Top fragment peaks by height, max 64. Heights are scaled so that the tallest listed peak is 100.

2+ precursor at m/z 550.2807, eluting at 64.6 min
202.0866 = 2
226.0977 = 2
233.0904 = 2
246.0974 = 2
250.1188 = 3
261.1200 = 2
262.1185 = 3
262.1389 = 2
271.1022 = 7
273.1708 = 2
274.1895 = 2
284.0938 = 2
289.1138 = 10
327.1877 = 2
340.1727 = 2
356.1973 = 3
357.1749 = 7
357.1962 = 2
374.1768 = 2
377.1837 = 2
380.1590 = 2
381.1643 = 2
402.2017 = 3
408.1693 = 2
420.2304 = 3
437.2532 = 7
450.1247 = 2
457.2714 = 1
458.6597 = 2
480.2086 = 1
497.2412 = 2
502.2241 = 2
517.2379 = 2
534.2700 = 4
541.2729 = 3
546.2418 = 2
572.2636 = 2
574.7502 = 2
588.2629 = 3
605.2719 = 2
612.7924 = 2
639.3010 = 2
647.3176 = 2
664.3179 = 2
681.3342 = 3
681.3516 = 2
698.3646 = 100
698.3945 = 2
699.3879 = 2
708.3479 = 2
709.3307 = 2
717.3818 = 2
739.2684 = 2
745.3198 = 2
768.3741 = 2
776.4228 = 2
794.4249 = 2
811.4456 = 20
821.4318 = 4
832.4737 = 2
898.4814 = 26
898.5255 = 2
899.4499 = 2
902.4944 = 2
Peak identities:
261.1200,a3
262.1185,int(FN)
271.1022,b3-H2O
274.1895,y2
289.1138,b3
377.1837,int(NYV)
402.2017,b4
420.2304,y3-NH3
437.2532,y3
534.2700,y4-NH3
541.2729,parent-H2O++
681.3342,y5-NH3
698.3646,y5
794.4249,y6-NH3
811.4456,y6
898.4814,y7
Hits:
1. SNSIFNYVR	secure
Mods: none
Calculated monoisotopic mass: 1098.5458 Da
Matched intensity: 66%
Cleavages seen: 5 of 8
Taxon: Schizosaccharomyces pombe
Measured neutral mass: 1098.547 Da

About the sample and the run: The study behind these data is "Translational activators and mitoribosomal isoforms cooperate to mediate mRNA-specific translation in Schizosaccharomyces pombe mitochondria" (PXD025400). Sample species: Schizosaccharomyces pombe 927. Sample conditions: material: mitochondria; extract: anti-cMyc immunoprecipitate. Protease used: trypsin. Spectrometer: timsTOF Pro.